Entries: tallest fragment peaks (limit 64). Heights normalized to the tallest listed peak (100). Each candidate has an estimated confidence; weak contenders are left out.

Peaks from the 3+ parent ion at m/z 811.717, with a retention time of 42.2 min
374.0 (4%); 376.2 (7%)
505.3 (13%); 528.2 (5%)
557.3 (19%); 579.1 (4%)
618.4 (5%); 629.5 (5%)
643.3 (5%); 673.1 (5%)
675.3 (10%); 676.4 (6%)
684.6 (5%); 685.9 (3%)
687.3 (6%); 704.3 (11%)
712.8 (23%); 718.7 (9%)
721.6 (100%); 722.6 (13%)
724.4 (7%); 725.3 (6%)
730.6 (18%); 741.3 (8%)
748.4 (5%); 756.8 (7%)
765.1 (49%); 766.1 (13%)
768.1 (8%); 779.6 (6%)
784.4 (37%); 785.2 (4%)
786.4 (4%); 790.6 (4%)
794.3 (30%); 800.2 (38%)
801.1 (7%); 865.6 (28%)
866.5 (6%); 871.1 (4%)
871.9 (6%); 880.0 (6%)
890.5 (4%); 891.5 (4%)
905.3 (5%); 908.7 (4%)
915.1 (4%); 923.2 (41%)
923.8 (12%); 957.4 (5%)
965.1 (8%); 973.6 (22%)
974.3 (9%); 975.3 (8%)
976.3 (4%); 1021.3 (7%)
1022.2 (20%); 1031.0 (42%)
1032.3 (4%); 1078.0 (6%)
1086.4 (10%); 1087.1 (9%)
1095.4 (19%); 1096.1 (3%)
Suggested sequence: MLENTDNSSPSTEHSQGLEK[TMT6plex] (prob. 99%)
Modified residues: a TMT 6/10/11-plex tag on K20
Calculated mass: 2432.1328 Da
Bonds covered: 13 of 19
Order taken from the database: M1-L2, N7-S8, S11-H14, S15-Q16
Peak assignments: 374.0 [b3], 376.2 [y1], 505.3 [y2], 618.4 [y3], 673.1 [y10^2], 675.3 [y4], 704.3 [b6], 721.6 [y11^2], 730.6 [y18^3], 765.1 [y12^2], 800.2 [b7-H2O or y13-NH3^2], 865.6 [y14^2], 880.0 [b16^2], 890.5 [y6], 905.3 [b8], 923.2 [y15^2], 965.1 [b18^2], 973.6 [y16^2], 974.3 [b9-H2O], 1031.0 [y17^2], 1095.4 [y18^2]

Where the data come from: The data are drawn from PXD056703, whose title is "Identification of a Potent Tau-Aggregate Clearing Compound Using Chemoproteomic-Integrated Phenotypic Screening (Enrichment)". The specimen is from Homo sapiens. Chemoproteomic target identification for a tau-aggregate clearing compound: SH-SY5Y cells were treated with photoaffinity/alkyne probe compounds with or without excess competitor compound, and probe-labelled proteins were enriched and quantified by TMT multiplexing. The study aims to find the protein targets (e.g. ER thioredoxin-domain proteins) that mediate tau aggregate clearance. The sample: strain: SH-SY5Y; material: cell lysate; extract: streptavidin enrichment of probe-labelled proteins. Enzymatic digestion was performed using trypsin. Acquisition: CID on Orbitrap Fusion Lumos. The fragment scans are low resolution (about ±0.5 m/z).